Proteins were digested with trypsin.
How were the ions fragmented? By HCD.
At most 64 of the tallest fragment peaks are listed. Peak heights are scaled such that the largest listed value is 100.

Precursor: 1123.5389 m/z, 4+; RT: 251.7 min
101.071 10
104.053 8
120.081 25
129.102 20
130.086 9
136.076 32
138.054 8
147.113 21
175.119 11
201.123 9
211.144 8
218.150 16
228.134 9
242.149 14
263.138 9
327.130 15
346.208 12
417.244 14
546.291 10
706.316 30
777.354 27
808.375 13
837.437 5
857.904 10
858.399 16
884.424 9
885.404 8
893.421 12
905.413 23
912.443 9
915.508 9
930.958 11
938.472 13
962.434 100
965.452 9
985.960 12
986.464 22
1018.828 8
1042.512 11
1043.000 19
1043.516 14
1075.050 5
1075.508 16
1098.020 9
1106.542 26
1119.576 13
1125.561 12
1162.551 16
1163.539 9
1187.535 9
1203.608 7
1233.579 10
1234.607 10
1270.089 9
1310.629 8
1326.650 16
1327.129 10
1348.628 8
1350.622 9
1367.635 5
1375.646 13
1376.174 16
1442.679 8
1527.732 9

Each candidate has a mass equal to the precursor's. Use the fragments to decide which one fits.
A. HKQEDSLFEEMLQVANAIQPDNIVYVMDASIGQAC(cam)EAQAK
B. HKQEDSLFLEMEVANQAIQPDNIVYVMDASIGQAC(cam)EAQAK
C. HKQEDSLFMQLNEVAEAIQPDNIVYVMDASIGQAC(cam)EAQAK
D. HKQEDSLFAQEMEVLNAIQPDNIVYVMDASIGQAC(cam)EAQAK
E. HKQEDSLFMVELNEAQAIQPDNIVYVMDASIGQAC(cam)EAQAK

Which one? A, HKQEDSLFEEMLQVANAIQPDNIVYVMDASIGQAC(cam)EAQAK. b and y ions matched to peaks: 20 for A, 17 for B, 17 for C, 18 for D and 17 for E.

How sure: firm, 99%
Fragment matches: 101.071: Q immonium | 104.053: M immonium | 120.081: F immonium | 129.102: y1-H2O | 130.086: y1-NH3 | 136.076: Y immonium | 147.113: y1 | 201.123: y2-NH3 | 218.150: y2 | 228.134: QV internal | 242.149: LQ internal | 263.138: VY internal | 327.130: PDN internal | 346.208: y3 | 417.244: y4 | 546.291: y5 | 706.316: y6 | 777.354: y7 | 808.375: b13++ | 857.904: b14++ | 858.399: b14++ M+1 | 884.424: b23+++ | 893.421: b15++ | 905.413: y8 | 962.434: y9 | 985.960: b17++ | 986.464: b17++ M+1 | 1042.512: b18++ | 1075.508: y10 | 1098.020: b19-NH3++ | 1106.542: b19++ | 1162.551: y11 | 1233.579: y12 | 1348.628: y13